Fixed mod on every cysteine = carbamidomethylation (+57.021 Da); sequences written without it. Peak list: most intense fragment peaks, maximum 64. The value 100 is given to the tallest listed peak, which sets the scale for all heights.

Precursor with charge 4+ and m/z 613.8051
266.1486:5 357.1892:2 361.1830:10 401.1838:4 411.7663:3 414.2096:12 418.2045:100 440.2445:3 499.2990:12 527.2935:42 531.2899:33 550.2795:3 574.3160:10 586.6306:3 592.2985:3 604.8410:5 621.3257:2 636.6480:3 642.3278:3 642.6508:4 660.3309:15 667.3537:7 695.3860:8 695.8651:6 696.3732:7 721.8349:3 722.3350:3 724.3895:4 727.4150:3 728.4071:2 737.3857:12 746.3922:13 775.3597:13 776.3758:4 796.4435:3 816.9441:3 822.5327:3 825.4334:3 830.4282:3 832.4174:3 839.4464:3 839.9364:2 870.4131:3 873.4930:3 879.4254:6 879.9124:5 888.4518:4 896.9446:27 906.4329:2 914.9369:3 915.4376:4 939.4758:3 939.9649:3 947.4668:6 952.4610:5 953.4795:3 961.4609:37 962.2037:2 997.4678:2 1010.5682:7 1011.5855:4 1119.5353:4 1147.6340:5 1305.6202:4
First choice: RAEGLPATTIHWGTWDEIGGER, probability 99%
Mass error: -0.7 ppm
Intensity explained: 82%
Cleavages seen: 16 of 21
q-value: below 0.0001
Protein match: Polyketide synthase type I (MXAN_4529, Q1D3S6)
Location: 1622-1643
Protein's organism: Myxococcus xanthus
Observed mass: 2451.191 Da
Marked peaks: 361.1830 [y3]; 418.2045 [y4]; 531.2899 [y5]; 266.1486 [y5^2+]; 660.3309 [y6]; 775.3597 [y7]; 721.8349 [y12^2+]; 879.4254 [y15^2+]; 914.9369 [y16^2+]; 642.6508 [y17^3+]; 357.1892 [b3]; 414.2096 [b4]; 527.2935 [b5]; 695.3860 [b7]; 796.4435 [b8]; 1010.5682 [b10]; 1147.6340 [b11]; 574.3160 [b11^2+]; 667.3537 [b12^2+]; 695.8651 [b13^2+]; 746.3922 [b14^2+]; 896.9446 [b16^2+]; 961.4609 [b17^2+]; 401.1838 [y4-NH3]; 642.3278 [y6-H2O]; 870.4131 [y15-H2O^2+]; 906.4329 [y16-NH3^2+]; 440.2445 [b9-H2O^2+]; 737.3857 [b14-H2O^2+]; 830.4282 [b15-H2O^2+]; 952.4610 [b17-H2O^2+]; 499.2990 [a5]; 696.3732 [b13^2+ 13C]; 722.3350 [y12^2+ 13C]; 915.4376 [y16^2+ 13C]

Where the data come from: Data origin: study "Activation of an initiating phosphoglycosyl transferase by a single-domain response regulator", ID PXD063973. Species: Myxococcus xanthus DK 1622. Conditions of this sample: strain: DK1622 background; material: cells. Digestion protease: trypsin. These are HCD spectra acquired on Orbitrap Exploris 480.